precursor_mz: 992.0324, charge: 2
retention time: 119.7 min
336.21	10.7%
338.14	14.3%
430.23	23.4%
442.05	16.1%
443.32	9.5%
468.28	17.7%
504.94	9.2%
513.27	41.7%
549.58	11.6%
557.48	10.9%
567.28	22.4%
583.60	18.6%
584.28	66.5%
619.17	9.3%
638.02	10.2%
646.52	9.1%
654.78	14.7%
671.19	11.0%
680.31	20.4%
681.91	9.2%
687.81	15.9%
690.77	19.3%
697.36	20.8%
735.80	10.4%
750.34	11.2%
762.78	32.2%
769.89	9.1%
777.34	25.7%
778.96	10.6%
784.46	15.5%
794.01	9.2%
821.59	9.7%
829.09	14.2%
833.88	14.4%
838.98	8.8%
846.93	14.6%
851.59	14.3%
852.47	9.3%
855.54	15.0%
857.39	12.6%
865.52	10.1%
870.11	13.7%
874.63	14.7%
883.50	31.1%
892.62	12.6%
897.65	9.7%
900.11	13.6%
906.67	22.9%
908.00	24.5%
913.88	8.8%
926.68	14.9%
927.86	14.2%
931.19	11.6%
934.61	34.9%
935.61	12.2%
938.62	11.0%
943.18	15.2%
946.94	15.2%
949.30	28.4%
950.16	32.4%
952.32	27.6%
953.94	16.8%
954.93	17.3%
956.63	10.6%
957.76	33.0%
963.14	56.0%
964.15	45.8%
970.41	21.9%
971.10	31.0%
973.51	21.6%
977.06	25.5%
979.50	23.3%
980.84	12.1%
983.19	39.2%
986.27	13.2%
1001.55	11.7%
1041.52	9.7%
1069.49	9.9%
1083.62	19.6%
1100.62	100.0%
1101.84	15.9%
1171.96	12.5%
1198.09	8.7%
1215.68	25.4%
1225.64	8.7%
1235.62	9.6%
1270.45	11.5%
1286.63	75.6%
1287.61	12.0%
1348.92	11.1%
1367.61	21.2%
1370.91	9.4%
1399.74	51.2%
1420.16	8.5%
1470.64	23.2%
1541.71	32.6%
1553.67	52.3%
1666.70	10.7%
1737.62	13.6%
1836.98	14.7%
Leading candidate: (+57.02)-AALEAAIADAEQRGELAVK
Est. probability: 70%
Close rivals: other, probability 30%
Precursor neutral mass: 1982.050 Da
Matched peaks:
m/z 430.23: y4
m/z 1100.62: y10
m/z 1215.68: y11
m/z 1286.63: y12
m/z 1399.74: y13
m/z 1470.64: y14
m/z 1541.71: y15
m/z 892.62: y17^2
m/z 442.05: b4
m/z 513.27: b5
m/z 584.28: b6
m/z 697.36: b7
m/z 883.50: b9
m/z 1367.61: b13
m/z 1553.67: b15
m/z 1666.70: b16
m/z 1836.98: b18
m/z 750.34: b8-H2O
m/z 865.52: b9-H2O
m/z 1083.62: b11 or y10-NH3
m/z 983.19: precursor-H2O^2
m/z 1287.61: y12 isotope

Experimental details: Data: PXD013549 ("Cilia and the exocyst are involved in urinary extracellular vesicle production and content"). Organism(s): Canis lupus familiaris. Sample conditions: strain: MDCK; material: extracellular vesicles from conditioned medium; medium: MEM with 5% exosome-depleted FBS; extract: ultracentrifugation pellet, tryptic digest. Digest: trypsin. Note that the instrument was LTQ Orbitrap Elite. Expect fragment mass errors of up to 0.5 m/z.